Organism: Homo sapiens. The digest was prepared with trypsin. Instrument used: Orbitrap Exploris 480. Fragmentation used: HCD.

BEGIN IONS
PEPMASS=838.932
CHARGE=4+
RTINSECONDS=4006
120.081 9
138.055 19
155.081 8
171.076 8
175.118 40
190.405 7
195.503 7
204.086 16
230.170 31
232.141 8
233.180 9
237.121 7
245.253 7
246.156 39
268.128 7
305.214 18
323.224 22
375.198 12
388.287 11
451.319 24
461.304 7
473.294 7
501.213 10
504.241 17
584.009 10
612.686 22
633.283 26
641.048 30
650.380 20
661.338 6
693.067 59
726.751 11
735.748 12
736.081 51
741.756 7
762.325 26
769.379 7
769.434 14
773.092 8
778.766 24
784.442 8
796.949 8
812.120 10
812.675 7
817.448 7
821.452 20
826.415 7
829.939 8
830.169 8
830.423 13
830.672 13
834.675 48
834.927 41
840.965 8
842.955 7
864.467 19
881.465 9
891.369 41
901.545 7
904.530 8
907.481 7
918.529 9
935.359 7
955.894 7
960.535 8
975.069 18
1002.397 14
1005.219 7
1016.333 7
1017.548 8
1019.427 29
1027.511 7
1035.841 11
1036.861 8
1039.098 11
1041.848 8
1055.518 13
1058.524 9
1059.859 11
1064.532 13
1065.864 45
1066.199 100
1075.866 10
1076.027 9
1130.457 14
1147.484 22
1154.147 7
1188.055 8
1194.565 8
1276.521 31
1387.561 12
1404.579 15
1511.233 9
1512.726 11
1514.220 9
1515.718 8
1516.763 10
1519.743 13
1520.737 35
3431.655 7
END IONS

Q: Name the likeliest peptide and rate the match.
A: (+304.21)-IRQLEEEK(+304.21)NSLQEQQEEEEEAR
Est. probability: 99%

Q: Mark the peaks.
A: 693.07 = b(12)^3+, 736.08 = b(13)^3+, 834.68 = precursor-NH3^4+, 834.93 = precursor-NH3^4+ isotope, 891.37 = y(7), 175.12 = y(1), 246.16 = y(2), 1276.52 = y(10), 1019.43 = y(8), 633.28 = y(5), 762.33 = y(6), 778.77 = b(14)^3+, 1147.48 = y(9), 612.69 = b(10)^3+, 650.38 = b(11)^3+, 821.45 = b(15)^3+, 864.47 = b(16)^3+, 305.21 = whole tag, 975.07 = b(11)^2+, 504.24 = y(4), 1404.58 = y(11), 1002.40 = y(8)-NH3, 1130.46 = y(9)-NH3, 375.20 = y(3), 1387.56 = y(11)-NH3, 1039.10 = b(12)^2+, 501.21 = y(8)-H2O^2+, 1076.03 = y(15)^2+, 918.53 = b(10)^2+, 907.48 = b(17)^3+